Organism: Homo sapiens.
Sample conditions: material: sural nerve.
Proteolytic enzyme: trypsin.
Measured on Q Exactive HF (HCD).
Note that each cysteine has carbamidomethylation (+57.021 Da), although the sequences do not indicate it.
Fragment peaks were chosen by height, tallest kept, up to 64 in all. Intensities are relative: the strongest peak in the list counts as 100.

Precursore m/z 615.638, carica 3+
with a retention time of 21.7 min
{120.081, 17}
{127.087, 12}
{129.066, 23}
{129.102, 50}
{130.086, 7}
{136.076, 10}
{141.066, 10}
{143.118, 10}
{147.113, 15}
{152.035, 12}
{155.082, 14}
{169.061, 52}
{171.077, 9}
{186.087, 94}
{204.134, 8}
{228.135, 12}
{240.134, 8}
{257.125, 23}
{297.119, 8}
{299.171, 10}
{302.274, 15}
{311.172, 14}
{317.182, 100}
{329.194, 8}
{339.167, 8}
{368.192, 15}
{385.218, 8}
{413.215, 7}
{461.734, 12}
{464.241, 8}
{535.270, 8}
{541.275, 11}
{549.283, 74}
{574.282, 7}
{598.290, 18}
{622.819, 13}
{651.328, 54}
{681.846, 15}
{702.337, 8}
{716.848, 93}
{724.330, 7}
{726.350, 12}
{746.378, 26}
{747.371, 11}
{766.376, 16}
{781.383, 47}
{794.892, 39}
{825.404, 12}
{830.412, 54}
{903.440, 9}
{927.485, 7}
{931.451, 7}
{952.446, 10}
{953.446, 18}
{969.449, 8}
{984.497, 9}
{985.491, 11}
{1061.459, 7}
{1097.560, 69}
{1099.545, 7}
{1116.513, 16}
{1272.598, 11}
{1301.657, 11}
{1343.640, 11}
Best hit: GQAGVMGFP(ox)GPKGAAGEP(ox)GK
Certainty: moderate, 75%
Next best: other (very weak, 25%)
Assignments:
ion	m/z
y3+	317.18
b2+	186.09
y15++	716.85
y12++	549.28
y12+	1097.56
y14++	651.33
y18++	830.41
b2-NH3+	169.06
y1-H2O+	129.10
y17++	794.89
int(AG)	129.07
b3+	257.13
imm(F)	120.08
y16++	766.38
y1+	147.11
int(GP)	155.08
y13++	622.82
int(AGV)	228.14
int(GP-CO)	127.09
y14+	1301.66
y3-H2O+	299.17
int(P(ox)G)	171.08
a5+	385.22
y2+	204.13
y8+	702.34
b4-NH3+	297.12
y10+	927.49
b5+	413.22
y1-NH3+	130.09
y6+	574.28